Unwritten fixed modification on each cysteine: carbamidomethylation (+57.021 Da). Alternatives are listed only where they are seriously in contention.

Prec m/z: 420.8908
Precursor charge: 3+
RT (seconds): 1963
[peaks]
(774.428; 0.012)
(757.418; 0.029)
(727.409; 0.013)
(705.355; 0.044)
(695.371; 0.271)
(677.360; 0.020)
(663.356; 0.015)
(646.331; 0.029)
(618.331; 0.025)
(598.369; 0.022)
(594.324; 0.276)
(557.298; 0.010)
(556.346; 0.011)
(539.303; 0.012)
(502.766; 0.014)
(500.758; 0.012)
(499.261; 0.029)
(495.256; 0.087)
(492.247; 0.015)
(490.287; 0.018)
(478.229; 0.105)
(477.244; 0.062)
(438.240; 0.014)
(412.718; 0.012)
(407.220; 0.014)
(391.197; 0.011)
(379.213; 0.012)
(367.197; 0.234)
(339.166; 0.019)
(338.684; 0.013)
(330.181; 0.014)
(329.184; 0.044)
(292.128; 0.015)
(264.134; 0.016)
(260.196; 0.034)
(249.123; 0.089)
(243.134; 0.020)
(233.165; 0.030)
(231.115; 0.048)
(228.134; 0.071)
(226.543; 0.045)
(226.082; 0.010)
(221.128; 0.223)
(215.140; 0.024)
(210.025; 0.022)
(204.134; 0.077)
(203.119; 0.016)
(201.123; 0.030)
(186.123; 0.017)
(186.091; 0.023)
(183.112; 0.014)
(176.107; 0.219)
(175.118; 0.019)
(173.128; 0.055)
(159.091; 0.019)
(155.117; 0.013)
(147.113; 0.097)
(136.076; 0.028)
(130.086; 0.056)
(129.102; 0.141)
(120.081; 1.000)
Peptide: FLENPDREIK (likely, 70%); alternatively none of these (unlikely, 30%)
Measured neutral mass: 1259.651 Da
Assigned peaks:
mz,ion
120.08,imm F
129.10,y1-H2O
130.09,y1-NH3
147.11,y1
233.17,a2
260.20,y2
379.21,y6++
492.25,y8-NH3++
500.76,y8++
557.30,y9++
757.42,y6

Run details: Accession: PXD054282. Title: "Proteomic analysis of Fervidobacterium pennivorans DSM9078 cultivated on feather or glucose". The analysed material came from Fervidobacterium pennivorans DSM 9078. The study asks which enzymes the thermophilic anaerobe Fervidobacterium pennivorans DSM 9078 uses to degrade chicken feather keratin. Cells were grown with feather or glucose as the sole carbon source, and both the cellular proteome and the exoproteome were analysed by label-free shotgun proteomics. Proteins were extracted by bead-beating, briefly run into SDS-PAGE as a single band, alkylated and digested with trypsin. Peptides were analysed on an Orbitrap Exploris 480 in data-dependent mode and quantified by spectral counting. Sample conditions: strain: DSM 9078; genome: CP003260. Protein cleavage by trypsin. Acquisition instrument: Orbitrap Exploris 480.